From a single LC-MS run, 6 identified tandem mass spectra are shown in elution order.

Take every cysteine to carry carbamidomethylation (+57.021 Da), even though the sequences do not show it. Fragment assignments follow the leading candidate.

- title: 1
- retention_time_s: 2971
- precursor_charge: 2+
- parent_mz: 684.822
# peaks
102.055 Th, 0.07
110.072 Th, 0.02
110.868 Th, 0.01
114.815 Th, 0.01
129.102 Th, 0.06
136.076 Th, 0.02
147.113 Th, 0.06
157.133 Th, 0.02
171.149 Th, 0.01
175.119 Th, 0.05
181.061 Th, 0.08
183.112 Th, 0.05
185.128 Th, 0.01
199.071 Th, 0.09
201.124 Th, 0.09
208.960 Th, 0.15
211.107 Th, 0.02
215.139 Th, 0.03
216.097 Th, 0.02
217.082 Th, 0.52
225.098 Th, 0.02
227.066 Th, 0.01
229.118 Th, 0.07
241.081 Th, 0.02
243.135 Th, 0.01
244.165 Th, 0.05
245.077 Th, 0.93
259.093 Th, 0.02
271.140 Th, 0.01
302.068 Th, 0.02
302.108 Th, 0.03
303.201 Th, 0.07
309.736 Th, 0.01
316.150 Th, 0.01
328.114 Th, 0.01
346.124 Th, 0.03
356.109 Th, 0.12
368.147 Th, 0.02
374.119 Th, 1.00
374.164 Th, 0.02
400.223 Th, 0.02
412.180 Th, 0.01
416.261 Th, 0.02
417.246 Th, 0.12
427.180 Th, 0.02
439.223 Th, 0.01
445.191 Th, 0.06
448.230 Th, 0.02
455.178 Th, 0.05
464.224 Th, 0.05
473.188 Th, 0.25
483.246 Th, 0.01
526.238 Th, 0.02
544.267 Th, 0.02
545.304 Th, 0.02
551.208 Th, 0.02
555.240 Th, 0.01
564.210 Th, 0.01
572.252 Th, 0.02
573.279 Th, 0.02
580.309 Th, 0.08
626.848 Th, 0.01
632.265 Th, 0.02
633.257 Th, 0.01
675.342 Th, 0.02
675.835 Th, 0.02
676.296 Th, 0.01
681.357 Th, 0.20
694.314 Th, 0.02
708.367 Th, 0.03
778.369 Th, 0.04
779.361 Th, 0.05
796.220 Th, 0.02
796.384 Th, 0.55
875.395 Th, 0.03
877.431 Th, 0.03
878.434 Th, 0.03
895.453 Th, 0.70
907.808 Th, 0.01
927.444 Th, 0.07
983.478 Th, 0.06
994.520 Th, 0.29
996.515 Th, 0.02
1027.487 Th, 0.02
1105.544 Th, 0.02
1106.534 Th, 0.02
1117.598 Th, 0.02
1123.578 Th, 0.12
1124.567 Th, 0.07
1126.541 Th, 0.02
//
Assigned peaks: 147.11 y1 | 303.20 y3 | 417.25 y4 | 580.31 y5 | 681.36 y6 | 796.38 y7 | 895.45 y8 | 448.23 y8^2 | 994.52 y9 | 245.08 b2 | 374.12 b3 | 473.19 b4 | 572.25 b5 | 129.10 y1-18 | 400.22 y4-17 | 778.37 y7-18 | 779.36 y7-17 | 878.43 y8-17 | 439.22 y8-18^2 | 1105.54 y10-18 | 1106.53 y10-17 | 227.07 b2-18 | 356.11 b3-18 | 455.18 b4-18 | 217.08 a2 | 346.12 a3 | 445.19 a4 | 201.12 int EV-28 | 211.11 int EV-18 | 229.12 int EV | 241.08 int EE-18 | 259.09 int EE | 271.14 int NGV | 316.15 int VDT | 102.06 immonium E | 136.08 immonium Y
Top hit: DEEVVDTYNGVK via the M+1 peak (secure, 99%)

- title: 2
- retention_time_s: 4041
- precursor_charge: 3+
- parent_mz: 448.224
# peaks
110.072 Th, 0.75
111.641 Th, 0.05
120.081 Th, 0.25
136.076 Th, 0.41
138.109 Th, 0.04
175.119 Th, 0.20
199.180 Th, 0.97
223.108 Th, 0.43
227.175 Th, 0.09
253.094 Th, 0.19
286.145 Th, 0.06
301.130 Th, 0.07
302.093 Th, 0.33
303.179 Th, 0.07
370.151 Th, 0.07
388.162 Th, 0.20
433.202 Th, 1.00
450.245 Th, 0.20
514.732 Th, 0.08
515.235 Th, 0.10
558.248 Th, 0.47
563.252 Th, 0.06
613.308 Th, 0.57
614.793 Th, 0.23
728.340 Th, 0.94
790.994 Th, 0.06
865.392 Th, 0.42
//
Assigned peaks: 175.12 y1 | 303.18 y2 | 450.25 y3 | 613.31 y4 | 728.34 y5 | 865.39 y6 | 433.20 y6^2 | 514.73 y7^2 | 558.25 y8^2 | 614.79 y9^2 | 227.18 b2 | 286.15 y2-17 | 199.18 a2 | 253.09 int HD | 301.13 int YH | 370.15 int SYH-18 | 388.16 int SYH | 110.07 immonium H | 120.08 immonium F | 136.08 immonium Y | 515.24 y7^2 M+1
Top hit: LLSYHDYFQR via the M+1 peak (secure, 99%)

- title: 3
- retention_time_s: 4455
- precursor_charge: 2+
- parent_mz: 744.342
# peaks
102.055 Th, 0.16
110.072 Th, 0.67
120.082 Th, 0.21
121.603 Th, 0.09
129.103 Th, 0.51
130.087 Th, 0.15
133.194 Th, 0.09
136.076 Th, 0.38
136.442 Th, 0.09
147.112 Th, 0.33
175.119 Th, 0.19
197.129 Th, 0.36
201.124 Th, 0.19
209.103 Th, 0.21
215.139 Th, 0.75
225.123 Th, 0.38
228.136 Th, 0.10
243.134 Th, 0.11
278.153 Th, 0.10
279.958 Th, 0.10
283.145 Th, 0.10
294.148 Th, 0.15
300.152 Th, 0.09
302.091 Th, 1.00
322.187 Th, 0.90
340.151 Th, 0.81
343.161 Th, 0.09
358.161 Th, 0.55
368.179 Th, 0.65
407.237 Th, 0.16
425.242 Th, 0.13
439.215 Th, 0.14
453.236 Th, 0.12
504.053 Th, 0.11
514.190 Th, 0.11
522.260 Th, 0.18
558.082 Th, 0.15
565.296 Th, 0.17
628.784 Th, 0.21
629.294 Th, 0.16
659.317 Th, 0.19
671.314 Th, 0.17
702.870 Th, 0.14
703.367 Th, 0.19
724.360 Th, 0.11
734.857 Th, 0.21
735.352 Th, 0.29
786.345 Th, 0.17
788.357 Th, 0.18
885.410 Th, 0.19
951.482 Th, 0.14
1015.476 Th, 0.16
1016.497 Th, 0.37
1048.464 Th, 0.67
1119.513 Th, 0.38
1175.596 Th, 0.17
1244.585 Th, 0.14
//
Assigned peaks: 175.12 y1 | 322.19 y2 | 671.31 y5 | 786.35 y6 | 885.41 y7 | 1048.46 y8 | 1119.51 y9 | 628.78 y10^2 | 368.18 b3 | 439.22 b4 | 110.07 immonium H | 120.08 immonium F | 136.08 immonium Y
Top hit: VMHAYVDSFDFR via the M+1 peak (secure, 99%)

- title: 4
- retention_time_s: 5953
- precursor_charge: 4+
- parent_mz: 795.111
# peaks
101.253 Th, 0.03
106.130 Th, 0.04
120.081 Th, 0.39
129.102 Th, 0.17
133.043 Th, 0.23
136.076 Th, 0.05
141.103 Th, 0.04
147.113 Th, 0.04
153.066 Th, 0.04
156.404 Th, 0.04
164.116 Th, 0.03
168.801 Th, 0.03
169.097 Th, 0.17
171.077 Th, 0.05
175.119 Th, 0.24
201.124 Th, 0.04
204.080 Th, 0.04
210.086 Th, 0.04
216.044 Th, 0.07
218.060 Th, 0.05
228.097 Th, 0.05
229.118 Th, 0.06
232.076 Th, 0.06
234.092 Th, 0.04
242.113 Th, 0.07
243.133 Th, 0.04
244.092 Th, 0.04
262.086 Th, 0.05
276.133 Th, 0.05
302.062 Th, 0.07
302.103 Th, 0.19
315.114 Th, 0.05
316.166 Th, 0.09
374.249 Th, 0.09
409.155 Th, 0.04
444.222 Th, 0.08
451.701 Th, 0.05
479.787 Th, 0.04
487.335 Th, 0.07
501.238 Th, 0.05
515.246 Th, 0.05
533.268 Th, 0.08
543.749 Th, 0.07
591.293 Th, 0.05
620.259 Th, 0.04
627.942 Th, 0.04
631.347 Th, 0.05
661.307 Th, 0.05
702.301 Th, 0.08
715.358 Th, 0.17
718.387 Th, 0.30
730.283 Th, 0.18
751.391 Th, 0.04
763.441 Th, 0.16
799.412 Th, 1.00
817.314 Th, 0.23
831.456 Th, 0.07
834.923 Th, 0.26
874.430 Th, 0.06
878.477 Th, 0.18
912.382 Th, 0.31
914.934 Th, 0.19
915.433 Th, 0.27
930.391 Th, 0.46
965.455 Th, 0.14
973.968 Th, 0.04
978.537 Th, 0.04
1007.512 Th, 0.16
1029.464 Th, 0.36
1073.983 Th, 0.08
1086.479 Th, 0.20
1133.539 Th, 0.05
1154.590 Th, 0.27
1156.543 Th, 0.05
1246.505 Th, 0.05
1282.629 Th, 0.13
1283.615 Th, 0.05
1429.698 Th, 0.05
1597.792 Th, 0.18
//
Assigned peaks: 175.12 y1 | 374.25 y3 | 487.34 y4 | 763.44 y6 | 878.48 y7 | 1007.51 y8 | 1154.59 y9 | 1282.63 y10 | 1429.70 y11 | 715.36 y11^2 | 1597.79 y13 | 799.41 y13^2 | 533.27 y13^3 | 834.92 y14^2 | 914.93 y15^2 | 965.46 y16^2 | 1073.98 y18^2 | 730.28 b6 | 817.31 b7 | 409.16 b7^2 | 930.39 b8 | 1029.46 b9 | 1086.48 b10 | 543.75 b10^2 | 1246.51 b11 | 912.38 b8-18 | 141.10 int AP-28 | 169.10 int AP | 201.12 int SL | 204.08 int CA-28 | 218.06 int GC | 232.08 int CA | 234.09 int CT-28 | 243.13 int EL | 244.09 int EN | 262.09 int CT | 276.13 int FQ | 316.17 int PAF | 444.22 int PAFQ | 591.29 int PAFQF | 120.08 immonium F | 133.04 immonium C(cam) | 915.43 y15^2 M+1
Top hit: DSENHFSLVGCTCAPAFQFEDFELAKR via the M+2 peak (secure, 99%)

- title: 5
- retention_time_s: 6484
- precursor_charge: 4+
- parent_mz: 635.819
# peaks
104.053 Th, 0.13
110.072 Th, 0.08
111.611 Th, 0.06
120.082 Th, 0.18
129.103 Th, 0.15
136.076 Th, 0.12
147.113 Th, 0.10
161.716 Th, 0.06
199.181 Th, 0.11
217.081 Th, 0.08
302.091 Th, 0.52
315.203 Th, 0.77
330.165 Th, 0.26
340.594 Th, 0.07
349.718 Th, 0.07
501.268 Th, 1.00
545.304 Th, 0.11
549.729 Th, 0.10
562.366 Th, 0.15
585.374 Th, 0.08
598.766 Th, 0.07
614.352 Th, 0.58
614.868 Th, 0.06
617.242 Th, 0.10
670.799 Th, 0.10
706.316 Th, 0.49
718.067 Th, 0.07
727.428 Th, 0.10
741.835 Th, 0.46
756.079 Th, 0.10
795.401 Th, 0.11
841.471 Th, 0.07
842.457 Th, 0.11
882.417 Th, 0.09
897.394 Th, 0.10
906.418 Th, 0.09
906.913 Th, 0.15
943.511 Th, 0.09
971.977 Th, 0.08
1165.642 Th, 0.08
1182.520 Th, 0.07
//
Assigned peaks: 147.11 y1 | 315.20 y3 | 501.27 y5 | 614.35 y6 | 727.43 y7 | 842.46 y8 | 943.51 y9 | 217.08 b2 | 617.24 b5 | 549.73 b9^2 | 670.80 b11^2 | 706.32 b12^2 | 741.84 b13^2 | 906.42 b16^2 | 129.10 y1-18 | 897.39 b16-18^2 | 330.17 int LTD | 104.05 immonium M | 110.07 immonium H | 906.91 b16^2 M+1
Top hit: TDREDVHMNIEAALTDLIGEPAK via the M+2 peak (secure, 99%)

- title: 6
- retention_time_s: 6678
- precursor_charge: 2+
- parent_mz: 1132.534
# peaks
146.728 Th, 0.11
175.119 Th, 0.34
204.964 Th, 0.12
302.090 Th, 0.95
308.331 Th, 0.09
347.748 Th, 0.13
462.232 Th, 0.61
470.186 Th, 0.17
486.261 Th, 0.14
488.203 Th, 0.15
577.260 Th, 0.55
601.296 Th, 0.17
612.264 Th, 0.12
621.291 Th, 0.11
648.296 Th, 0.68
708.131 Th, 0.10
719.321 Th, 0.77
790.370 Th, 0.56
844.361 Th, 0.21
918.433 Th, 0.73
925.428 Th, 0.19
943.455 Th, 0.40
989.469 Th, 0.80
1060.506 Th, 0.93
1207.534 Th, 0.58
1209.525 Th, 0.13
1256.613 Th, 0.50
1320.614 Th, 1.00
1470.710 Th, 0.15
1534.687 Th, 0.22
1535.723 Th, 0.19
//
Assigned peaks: 175.12 y1 | 462.23 y4 | 577.26 y5 | 648.30 y6 | 719.32 y7 | 790.37 y8 | 918.43 y9 | 989.47 y10 | 1060.51 y11 | 1207.53 y12 | 1320.61 y13 | 1534.69 y15 | 488.20 b5 | 844.36 b8 | 943.46 b9 | 470.19 b5-18 | 925.43 b9-18
Top hit: ISDGDLQDVLM[Oxidation]AAQAAADSAER via the M+1 peak (secure, 99%)

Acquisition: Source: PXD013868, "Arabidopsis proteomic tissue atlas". The analysed material came from Arabidopsis thaliana. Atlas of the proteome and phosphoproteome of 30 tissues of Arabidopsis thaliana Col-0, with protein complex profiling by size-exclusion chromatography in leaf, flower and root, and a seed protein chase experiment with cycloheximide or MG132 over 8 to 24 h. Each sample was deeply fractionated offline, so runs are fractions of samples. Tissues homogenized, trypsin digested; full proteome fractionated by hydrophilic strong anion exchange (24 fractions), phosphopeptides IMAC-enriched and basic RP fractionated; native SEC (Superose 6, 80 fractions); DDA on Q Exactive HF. The sample: strain: Columbia-0; genotype: wild type. The proteins had been digested by trypsin. Spectra were acquired by HCD fragmentation; the instrument was Q Exactive HF.